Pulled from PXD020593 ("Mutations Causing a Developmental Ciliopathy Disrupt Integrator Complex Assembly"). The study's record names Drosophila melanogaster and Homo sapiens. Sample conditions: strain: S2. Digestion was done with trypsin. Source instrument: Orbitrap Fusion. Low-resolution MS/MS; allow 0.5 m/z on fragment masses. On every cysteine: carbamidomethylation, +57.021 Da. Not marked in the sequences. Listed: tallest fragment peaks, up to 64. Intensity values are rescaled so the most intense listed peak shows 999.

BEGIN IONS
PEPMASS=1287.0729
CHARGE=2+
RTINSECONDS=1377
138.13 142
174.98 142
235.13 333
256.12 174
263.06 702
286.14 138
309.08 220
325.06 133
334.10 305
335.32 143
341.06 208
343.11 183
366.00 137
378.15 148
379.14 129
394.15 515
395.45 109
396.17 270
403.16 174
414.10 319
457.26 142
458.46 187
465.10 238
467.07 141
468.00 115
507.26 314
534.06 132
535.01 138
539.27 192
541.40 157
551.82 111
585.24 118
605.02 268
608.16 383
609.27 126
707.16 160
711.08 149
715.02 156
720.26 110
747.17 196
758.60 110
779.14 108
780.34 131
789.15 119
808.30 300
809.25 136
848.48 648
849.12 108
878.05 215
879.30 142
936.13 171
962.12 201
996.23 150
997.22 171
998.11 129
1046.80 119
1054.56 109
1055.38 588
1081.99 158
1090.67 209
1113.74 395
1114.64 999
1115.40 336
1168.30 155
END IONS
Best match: MMMAPASSAPGADGSSTSGATVTGFQR
Confidence: highly likely, 90%
Modified residues: none; Chemical formula: C104H169N31O39S3; Calculated mass: 2572.1356 Da; Bond coverage: 10 of 26; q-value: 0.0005; Observed mass: 2572.131 Da
Ions assigned: 174.98 y1, 235.13 a2, 263.06 b2, 286.14 y2-NH3, 366.00 a3, 394.15 b3, 465.10 b4, 507.26 y4, 534.06 a5, 608.16 y5, 609.27 y5 iso1, 707.16 y6, 720.26 b7, 779.14 a8, 789.15 b8-H2O, 808.30 y7, 809.25 y7 iso1, 848.48 y18^2+, 1055.38 y23^2+, 1090.67 y24^2+